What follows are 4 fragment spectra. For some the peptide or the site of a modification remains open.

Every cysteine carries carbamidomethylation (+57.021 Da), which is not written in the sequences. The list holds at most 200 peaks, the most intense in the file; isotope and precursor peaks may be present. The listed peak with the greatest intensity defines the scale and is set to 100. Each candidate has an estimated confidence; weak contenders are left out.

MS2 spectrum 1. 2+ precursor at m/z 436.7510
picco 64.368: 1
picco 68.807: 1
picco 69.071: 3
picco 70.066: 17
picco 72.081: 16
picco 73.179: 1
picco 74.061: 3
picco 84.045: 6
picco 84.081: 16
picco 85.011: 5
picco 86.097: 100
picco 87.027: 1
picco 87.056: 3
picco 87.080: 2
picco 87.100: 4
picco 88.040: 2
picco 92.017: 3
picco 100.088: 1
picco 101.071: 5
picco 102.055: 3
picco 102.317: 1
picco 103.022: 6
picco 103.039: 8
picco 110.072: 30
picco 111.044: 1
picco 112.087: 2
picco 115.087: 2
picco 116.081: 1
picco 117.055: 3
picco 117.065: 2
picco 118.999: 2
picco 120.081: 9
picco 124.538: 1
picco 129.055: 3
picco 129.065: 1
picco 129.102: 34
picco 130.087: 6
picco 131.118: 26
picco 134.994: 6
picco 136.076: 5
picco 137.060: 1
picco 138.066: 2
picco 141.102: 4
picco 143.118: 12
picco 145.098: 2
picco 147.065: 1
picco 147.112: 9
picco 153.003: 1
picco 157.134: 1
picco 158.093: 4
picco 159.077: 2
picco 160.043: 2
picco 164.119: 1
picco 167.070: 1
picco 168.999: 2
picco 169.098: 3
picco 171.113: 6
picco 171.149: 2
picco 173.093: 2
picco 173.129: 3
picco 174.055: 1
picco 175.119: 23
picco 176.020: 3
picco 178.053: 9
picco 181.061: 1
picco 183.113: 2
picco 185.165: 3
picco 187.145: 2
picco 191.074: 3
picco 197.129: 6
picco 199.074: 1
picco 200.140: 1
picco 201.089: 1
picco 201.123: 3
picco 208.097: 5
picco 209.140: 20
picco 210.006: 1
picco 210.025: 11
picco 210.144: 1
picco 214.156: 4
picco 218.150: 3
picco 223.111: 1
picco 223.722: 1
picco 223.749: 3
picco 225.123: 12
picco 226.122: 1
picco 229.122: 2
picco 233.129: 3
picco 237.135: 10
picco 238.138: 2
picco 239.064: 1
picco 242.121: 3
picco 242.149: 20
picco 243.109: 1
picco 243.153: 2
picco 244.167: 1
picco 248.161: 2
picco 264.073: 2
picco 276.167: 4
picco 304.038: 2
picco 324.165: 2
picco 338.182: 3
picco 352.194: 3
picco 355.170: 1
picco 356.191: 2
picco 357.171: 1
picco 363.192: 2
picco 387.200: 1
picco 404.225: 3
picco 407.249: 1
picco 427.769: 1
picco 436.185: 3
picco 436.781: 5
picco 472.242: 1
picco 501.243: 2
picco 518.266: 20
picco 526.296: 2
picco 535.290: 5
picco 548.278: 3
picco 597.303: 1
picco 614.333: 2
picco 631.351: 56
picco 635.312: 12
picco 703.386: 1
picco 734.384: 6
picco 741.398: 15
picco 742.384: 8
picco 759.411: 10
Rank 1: IQLNQTR 95%
Calculated monoisotopic mass: 871.4876 Da
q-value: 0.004
Species: Saccharomyces cerevisiae
Peaks accounted for:
- T immonium, 74.061
- Q-NH3 immonium, 84.045
- L/I immonium, 86.097
- N immonium, 87.056
- Q immonium, 101.071
- R-NH3 immonium, 112.087
- y1-NH3, 158.093
- y1, 175.119
- a2, 214.156
- b2-NH3, 225.123
- b2, 242.149
- b2+i, 243.153
- y2, 276.167
- int. QLN, 356.191
- y3-NH3, 387.200
- y3, 404.225
- y4-NH3, 501.243
- y4, 518.266
- y5, 631.351
- y6-H2O, 741.398
- y6-NH3, 742.384
- y6, 759.411

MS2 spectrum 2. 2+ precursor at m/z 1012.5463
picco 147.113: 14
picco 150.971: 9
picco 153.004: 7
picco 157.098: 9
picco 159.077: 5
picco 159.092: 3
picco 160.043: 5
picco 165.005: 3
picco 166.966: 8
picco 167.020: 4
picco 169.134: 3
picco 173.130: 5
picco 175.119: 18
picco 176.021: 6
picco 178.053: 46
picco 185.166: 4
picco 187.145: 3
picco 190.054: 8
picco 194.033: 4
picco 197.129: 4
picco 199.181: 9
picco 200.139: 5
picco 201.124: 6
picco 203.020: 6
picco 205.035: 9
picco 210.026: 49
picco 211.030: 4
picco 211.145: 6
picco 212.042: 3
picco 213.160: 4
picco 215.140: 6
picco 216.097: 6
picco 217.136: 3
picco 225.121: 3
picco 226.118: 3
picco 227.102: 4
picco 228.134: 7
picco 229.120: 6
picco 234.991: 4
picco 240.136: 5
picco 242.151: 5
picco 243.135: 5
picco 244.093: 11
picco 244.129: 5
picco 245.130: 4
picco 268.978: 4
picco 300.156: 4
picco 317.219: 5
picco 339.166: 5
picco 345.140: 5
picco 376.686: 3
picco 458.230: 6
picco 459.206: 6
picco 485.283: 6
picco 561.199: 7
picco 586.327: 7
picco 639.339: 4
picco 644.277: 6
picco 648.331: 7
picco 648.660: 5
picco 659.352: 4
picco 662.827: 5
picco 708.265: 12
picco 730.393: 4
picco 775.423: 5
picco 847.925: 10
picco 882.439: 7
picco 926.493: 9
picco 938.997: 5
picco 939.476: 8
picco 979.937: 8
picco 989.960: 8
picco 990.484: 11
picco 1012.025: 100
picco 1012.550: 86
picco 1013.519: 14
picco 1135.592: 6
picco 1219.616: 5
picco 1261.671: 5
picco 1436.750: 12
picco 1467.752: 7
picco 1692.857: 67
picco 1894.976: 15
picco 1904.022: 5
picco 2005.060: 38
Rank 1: no reliable match

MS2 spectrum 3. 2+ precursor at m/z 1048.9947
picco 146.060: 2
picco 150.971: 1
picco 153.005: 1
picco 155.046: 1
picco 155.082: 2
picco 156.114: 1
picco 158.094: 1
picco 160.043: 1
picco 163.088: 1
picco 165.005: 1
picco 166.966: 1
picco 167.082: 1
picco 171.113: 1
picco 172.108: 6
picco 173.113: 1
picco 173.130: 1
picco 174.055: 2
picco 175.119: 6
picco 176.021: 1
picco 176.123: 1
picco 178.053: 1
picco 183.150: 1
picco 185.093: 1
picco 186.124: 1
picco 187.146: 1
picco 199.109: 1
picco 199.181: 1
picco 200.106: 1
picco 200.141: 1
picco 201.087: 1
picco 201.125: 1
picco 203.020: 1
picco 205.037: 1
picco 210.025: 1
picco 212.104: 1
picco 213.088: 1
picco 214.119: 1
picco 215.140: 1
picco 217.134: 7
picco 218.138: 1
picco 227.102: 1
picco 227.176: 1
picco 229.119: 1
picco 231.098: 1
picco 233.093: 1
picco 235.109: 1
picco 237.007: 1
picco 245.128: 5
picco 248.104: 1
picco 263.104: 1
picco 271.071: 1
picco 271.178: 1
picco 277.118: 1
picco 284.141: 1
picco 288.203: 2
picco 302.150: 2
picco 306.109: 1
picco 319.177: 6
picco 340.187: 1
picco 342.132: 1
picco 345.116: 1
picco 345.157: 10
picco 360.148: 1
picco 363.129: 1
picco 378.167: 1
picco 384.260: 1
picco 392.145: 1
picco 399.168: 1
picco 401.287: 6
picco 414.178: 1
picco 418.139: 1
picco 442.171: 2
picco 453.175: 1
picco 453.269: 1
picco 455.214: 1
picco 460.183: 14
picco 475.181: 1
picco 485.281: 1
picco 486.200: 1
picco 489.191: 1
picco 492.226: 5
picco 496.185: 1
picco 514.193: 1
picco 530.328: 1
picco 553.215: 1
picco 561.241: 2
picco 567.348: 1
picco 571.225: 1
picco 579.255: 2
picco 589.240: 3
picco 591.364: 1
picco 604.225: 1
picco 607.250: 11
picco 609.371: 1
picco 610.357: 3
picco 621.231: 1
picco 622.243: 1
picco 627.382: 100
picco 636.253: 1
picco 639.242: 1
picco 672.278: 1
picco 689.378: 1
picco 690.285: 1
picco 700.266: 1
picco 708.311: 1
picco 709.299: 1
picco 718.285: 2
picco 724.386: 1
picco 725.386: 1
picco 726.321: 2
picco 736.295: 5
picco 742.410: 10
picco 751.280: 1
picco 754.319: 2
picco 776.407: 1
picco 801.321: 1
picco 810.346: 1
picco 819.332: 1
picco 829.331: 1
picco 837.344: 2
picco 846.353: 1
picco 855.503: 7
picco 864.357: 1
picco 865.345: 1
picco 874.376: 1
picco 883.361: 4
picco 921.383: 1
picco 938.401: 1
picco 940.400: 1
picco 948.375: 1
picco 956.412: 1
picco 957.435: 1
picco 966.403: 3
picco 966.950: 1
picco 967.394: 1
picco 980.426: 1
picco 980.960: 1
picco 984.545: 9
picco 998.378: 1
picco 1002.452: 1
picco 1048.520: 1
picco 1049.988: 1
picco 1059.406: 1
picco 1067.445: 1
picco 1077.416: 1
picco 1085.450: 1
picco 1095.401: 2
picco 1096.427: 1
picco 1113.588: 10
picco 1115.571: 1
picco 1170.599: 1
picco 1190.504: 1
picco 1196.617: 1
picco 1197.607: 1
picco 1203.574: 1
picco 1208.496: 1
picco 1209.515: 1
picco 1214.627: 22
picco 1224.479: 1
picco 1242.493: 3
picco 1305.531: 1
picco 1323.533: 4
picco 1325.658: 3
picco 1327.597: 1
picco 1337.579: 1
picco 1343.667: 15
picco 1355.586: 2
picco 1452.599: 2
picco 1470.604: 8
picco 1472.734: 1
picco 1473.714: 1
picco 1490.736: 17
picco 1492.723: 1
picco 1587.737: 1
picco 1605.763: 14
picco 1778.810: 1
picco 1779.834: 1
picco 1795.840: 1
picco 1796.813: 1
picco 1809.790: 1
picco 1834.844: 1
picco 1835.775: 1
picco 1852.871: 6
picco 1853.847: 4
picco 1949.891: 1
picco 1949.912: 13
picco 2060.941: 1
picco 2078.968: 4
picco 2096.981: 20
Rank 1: no peptide assigned

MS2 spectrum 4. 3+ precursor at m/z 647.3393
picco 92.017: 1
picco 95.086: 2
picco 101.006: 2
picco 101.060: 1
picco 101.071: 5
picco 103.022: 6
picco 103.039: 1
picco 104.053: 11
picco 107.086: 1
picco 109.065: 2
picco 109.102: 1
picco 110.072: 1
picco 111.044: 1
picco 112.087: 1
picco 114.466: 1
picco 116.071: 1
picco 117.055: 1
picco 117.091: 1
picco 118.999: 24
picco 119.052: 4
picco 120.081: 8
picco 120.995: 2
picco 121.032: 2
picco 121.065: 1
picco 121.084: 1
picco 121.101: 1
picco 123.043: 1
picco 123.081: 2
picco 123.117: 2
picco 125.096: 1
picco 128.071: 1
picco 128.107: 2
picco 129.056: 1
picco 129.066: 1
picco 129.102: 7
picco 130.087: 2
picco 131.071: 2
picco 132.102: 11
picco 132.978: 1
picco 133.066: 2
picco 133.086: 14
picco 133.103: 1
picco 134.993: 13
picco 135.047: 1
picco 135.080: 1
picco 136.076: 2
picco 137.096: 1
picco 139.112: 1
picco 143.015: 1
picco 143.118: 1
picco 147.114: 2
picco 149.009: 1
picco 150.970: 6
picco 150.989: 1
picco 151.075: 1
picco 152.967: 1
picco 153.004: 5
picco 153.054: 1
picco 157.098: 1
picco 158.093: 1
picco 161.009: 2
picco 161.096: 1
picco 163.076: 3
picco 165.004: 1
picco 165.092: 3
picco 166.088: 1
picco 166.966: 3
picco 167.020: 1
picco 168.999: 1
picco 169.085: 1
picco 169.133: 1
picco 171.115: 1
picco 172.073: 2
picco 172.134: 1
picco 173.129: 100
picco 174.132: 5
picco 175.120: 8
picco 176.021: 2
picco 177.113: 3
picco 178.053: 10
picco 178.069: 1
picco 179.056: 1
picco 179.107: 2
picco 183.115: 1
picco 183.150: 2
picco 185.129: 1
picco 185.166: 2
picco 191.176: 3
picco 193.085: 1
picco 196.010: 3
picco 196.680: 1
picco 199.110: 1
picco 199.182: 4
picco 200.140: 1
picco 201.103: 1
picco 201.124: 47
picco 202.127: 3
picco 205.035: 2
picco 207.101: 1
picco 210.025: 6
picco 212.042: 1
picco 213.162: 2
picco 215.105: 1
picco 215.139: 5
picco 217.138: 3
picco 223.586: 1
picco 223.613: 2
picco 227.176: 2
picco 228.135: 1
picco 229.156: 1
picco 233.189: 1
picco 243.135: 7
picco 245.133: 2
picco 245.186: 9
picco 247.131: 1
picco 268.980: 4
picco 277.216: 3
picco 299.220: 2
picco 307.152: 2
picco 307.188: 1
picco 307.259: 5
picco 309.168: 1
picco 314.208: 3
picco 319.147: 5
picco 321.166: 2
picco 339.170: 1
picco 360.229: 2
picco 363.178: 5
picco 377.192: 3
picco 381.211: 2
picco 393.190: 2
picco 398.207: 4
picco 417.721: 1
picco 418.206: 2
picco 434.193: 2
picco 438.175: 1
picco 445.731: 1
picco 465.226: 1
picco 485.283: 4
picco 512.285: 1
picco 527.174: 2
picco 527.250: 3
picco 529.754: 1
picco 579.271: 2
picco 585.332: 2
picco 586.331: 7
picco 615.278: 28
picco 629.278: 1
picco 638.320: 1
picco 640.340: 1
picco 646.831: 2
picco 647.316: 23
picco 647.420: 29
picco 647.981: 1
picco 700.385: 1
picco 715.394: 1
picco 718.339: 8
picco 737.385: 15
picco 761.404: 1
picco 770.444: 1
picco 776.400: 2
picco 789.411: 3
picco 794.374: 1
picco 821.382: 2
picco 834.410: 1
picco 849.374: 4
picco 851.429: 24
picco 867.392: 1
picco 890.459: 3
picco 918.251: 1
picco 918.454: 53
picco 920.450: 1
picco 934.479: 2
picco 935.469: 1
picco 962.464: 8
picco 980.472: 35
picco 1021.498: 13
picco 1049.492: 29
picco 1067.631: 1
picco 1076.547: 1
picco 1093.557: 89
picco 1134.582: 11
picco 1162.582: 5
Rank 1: no peptide assigned

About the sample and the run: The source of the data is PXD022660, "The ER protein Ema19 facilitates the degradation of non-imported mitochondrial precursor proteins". Species listed for the study: Chlamydomonas reinhardtii and Saccharomyces cerevisiae. Yeast grown in full glucose medium, glass-bead lysis, GFP-Trap pull-down, on-bead trypsin digest, C18 stage tips; 30 cm C18 column, 90 min gradient, Q Exactive HF, data-dependent top15 HCD. Protein digestion was performed with trypsin. For these measurements the instrument was Q Exactive HF. Charge deconvolution was applied to those fragments whose charge was readable.